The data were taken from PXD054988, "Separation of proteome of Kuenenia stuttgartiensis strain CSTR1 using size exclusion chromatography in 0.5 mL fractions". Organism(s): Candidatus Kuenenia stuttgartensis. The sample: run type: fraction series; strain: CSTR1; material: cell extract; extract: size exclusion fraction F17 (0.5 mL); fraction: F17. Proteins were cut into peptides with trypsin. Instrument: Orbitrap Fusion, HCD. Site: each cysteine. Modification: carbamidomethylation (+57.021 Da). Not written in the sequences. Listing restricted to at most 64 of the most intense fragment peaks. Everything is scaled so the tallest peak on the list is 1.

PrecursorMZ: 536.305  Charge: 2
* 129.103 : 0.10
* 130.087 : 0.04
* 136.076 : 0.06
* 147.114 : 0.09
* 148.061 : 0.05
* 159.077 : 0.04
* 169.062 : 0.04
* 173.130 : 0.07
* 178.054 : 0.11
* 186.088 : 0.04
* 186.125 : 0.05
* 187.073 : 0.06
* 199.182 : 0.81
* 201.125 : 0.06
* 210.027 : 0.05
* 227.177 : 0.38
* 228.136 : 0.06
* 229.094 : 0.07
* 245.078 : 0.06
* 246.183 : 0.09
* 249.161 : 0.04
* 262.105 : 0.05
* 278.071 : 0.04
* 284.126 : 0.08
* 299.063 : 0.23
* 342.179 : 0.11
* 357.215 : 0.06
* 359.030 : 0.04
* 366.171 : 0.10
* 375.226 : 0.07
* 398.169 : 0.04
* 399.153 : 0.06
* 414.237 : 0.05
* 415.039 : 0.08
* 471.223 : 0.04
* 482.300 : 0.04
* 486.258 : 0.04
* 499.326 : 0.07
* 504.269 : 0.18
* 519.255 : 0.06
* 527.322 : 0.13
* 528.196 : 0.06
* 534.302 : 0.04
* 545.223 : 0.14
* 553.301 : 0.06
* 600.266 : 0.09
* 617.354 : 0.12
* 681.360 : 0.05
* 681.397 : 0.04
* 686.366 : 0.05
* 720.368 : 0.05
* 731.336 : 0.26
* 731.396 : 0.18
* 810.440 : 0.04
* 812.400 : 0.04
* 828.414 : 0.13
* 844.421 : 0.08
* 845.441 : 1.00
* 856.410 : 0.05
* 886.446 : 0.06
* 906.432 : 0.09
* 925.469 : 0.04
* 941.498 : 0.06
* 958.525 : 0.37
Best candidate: ILNNIEEVK - very strong
Modified residues: none
Elemental formula: C47H82N12O16
Share of listed intensity explained: 57%
Fragment assignments: 147.11: y1+ +K, 246.18: y2+ +V, 375.23: y3+ +E, 504.27: y4+ +E, 617.35: y5+ +I, 731.40: y6+ +N, 845.44: y7+ +N, 958.53: y8+ +L, 227.18: b2+ +IL, 129.10: y1-H2O+, 130.09: y1-NH3+, 357.22: y3-H2O+, 486.26: y4-H2O+, 828.41: y7-NH3+, 941.50: y8-NH3+, 199.18: a2+, 228.14: LN internal, 229.09: NN internal, 342.18: LNN internal, 471.22: NNIE internal